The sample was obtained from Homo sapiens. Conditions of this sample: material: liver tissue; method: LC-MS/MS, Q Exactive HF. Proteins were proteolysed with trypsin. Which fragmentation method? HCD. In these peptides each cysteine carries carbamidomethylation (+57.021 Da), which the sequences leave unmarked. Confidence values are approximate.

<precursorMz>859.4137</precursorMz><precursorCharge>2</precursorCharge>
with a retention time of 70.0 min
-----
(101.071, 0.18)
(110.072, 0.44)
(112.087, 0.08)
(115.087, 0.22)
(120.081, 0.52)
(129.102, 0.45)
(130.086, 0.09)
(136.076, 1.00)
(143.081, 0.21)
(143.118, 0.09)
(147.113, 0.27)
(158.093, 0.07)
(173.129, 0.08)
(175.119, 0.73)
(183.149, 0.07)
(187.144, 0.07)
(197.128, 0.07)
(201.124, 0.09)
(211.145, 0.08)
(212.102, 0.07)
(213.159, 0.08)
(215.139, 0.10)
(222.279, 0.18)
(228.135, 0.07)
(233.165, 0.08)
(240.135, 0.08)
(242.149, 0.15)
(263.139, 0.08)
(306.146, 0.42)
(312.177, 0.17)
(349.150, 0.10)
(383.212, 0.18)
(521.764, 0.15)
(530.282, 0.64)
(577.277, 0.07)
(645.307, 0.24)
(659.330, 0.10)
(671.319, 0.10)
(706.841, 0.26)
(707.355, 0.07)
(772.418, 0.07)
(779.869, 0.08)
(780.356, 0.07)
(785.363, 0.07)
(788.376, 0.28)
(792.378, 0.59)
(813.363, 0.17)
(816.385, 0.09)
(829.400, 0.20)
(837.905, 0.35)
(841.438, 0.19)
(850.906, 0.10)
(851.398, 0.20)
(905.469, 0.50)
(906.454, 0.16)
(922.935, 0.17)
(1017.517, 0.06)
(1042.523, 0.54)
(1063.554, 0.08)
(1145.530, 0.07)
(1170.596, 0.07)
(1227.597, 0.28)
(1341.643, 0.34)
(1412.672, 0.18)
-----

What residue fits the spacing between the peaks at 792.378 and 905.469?
The spacing comes out at 113.091. That corresponds to leucine or isoleucine (L/I), residue mass 113.084.

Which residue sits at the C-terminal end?
Arginine, symbol R.

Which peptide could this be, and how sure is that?
[Carbamyl]-VYANGQHLFDFAHR (0.99)

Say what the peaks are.
175.119	y1
312.177	y2
383.212	y3
530.282	y4
645.307	y5
792.378	y6
905.469	y7
1042.523	y8
521.764	y8++
1170.596	y9
1227.597	y10
1341.643	y11
671.319	y11++
1412.672	y12
706.841	y12++
788.376	y13++
143.081	b1
306.146	b2
813.363	b7
158.093	y1-NH3
577.277	y9-NH3++
779.869	y13-NH3++
115.087	a1
785.363	a7
850.906	precursor-NH3++
349.150	YAN internal
101.071	imm Q
110.072	imm H
112.087	imm R-NH3
120.081	imm F
136.076	imm Y

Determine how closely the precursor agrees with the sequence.
A theoretical m/z of 859.4133 puts the error at +0.4 ppm.

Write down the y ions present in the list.
y1, y2, y3, y4, y5, y6, y7, y8, y9, y10, y11, y12 and y13.